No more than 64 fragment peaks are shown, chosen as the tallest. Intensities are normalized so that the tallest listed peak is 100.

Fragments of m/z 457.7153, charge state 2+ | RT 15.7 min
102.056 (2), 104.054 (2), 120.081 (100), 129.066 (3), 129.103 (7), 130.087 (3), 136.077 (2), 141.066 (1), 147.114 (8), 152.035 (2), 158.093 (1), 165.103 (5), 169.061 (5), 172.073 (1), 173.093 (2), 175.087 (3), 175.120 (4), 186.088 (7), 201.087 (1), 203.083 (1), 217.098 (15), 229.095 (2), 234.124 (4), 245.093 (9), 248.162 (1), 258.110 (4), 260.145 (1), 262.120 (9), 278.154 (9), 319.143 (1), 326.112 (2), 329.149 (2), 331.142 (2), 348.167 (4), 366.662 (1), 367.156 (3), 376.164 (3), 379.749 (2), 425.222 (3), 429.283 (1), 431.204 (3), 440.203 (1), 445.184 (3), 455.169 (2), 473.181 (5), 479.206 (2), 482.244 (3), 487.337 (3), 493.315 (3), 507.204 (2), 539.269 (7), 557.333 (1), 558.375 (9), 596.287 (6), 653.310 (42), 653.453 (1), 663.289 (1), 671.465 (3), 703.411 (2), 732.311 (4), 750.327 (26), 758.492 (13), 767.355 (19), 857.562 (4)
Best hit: FNGGGGFMK
How sure: 99%
Also possible: none
Mods: none | Chemical formula: C41H59N11O11S | Monoisotopic mass: 913.4116 Da | Mass error: +4.8 ppm | Explained intensity: 68% | Neutral mass: 913.416 Da | Residues the ladder does not order: none
Fragment matches: 104.054 -> immonium M; 120.081 -> immonium F; 129.103 -> y(1)-H2O+; 130.087 -> y(1)-NH3+; 147.114 -> y(1)+; 172.073 -> internal NG; 229.095 -> internal NGG; 234.124 -> a(2)+; 245.093 -> b(2)-NH3+; 260.145 -> y(2)-H2O+; 262.120 -> b(2)+; 278.154 -> y(2)+; 319.143 -> b(3)+; 348.167 -> a(4)+; 376.164 -> b(4)+; 425.222 -> y(3)+; 473.181 -> b(6)-NH3+; 482.244 -> y(4)+; 539.269 -> y(5)+; 596.287 -> y(6)+; 653.310 -> y(7)+; 750.327 -> y(8)-NH3+; 767.355 -> y(8)+
Likely co-fragmented peptide: GQAEGAVSIAAIKR/3 at m/z 457.60, with 175.120 -> y(1)+; 186.088 -> b(2)+; 487.337 -> y(4)+; 558.375 -> y(5)+; 758.492 -> y(7)+; 857.562 -> y(8)+

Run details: Sample from Acididesulfobacillus acetoxydans. Cells sonicated, proteins reduced, alkylated, captured by protein aggregation capture, trypsin digested, C8 cleanup; nanoLC EASY-nLC1000 C18 50 min gradient, Orbitrap Exploris 480 DDA, MaxQuant LFQ. The enzyme used for digestion was trypsin. MS/MS on Orbitrap Exploris 480, fragmentation by HCD.